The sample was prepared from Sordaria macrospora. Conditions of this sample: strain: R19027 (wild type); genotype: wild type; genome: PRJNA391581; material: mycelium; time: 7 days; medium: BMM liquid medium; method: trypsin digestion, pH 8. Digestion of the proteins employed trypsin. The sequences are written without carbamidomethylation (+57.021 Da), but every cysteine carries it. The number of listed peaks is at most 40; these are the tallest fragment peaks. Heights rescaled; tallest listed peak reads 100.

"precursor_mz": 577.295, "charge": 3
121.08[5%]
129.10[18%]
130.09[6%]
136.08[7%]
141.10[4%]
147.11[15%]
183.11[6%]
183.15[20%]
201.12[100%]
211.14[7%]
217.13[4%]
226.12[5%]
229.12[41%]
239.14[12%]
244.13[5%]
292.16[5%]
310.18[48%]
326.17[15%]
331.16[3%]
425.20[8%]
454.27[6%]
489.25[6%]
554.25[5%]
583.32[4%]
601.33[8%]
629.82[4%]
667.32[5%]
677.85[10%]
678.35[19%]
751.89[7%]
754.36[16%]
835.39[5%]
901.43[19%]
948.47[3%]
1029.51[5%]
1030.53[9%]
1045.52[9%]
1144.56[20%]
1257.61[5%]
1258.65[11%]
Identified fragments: 147.11 is y1+ +K; 310.18 is y2+ +Y; 425.20 is y3+ +D; 554.25 is y4+ +E; 667.32 is y5+ +I; 754.36 is y6+ +S; 901.43 is y7+ +F; 1029.51 is y8+ +K; 1144.56 is y9+ +D; 677.85 is y11++ +PL; 229.12 is b2+ +DL; 129.10 is y1-H2O+; 130.09 is y1-NH3+; 292.16 is y2-H2O+; 1045.52 is b9-H2O+; 201.12 is a2+; 183.15 is PL-CO internal; 211.14 is PL internal; 244.13 is DK internal; 326.17 is PLD internal; 454.27 is PLDK internal; 601.33 is PLDKF internal; 136.08 is imm(Y)
ID: DLFPLDKFSIEDYK (99%)
PTMs: none
Chemical formula: C82H120N16O25
Matched intensity: 78%
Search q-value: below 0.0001
Organism: Sordaria macrospora
Measured neutral mass: 1728.863 Da
Order taken from the database: D1-L2, P4-L5